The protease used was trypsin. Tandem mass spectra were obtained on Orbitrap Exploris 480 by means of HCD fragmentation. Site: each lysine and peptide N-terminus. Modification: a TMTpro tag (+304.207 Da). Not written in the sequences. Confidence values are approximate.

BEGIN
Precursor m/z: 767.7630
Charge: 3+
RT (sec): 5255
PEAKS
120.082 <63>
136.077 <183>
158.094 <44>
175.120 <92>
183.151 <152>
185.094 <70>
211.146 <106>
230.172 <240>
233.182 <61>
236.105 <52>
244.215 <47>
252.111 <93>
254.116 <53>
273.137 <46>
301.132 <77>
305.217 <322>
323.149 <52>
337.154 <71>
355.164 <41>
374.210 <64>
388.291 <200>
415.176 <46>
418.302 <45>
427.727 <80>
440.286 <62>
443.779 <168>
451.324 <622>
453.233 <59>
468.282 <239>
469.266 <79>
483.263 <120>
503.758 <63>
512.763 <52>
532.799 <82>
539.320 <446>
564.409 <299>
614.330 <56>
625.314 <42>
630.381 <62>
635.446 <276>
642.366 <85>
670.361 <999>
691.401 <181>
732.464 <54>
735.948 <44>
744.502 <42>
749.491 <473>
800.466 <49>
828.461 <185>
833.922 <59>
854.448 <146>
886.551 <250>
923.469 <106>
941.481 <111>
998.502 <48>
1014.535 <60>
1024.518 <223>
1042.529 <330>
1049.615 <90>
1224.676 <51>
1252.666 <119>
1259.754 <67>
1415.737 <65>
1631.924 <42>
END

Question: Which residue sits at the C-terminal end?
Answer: Residue: lysine (K).

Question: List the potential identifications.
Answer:
1. YAMPSSTPLYHNAIK: 99%

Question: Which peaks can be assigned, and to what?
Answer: imm(Y) (136.077), int. PL-CO (183.151), int. PS (185.094), int. PL (211.146), int. HN (252.111), int. YH-CO (273.137), int. YH (301.132), whole tag (305.217), int. HNA (323.149), int. PLY (374.210), int. YHN (415.176), a1 (440.286), y5++ (443.779), y1 (451.324), b1 (468.282), b2 (539.320), y2 (564.409), int. PLYHN (625.314), y8++ (630.381), y3 (635.446), a3 (642.366), b3 (670.361), y4-NH3 (732.464), y4 (749.491), b12++ (833.922), b5 (854.448), y5 (886.551), b6-H2O (923.469), b6 (941.481), a7 (1014.535), b7-H2O (1024.518), b7 (1042.529), y6 (1049.615), a9 (1224.676), b9 (1252.666), y8 (1259.754), b10 (1415.737), y12 (1631.924)

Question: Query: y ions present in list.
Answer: y1, y2, y3, y4, y5, y6, y8 and y12.

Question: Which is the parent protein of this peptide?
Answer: B-cell CLL/lymphoma 9-like protein (Bcl9l, Q67FY2), residues 1091 to 1105.

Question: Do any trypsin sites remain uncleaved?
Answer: There are none.

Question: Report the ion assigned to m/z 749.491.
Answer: At m/z 749.491 the ion is y4, which denotes the last 4 residues (NAIK), charge 1+.